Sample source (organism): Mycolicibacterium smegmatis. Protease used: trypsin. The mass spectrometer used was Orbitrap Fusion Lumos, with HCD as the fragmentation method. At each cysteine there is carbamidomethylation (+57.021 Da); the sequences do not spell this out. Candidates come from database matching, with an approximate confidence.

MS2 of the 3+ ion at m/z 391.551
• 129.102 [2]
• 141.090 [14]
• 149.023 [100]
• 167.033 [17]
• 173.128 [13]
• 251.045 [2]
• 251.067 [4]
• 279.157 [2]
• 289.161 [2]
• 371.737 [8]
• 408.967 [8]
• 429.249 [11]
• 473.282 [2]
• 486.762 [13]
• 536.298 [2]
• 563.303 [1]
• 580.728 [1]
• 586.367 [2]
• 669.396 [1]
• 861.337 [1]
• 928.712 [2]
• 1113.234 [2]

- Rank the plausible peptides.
  TVDDRIAIGGR
Probability correct: 99%

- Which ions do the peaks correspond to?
  289.161: y3
473.282: y5
586.367: y6
371.737: y7++
429.249: y8++
486.762: y9++
536.298: y10++
173.128: a2

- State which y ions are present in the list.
  y3, y5, y6, y7, y8, y9 and y10.

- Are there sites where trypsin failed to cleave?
  1: after R5.

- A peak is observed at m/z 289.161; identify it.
  At m/z 289.161: y3, corresponding to the last 3 residues (GGR), charge 1+.

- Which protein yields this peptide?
  Glycine/D-amino acid oxidase (MSMEG_6471, A0R696), residues 312 to 322 (not unique: other genes encoding it, 1).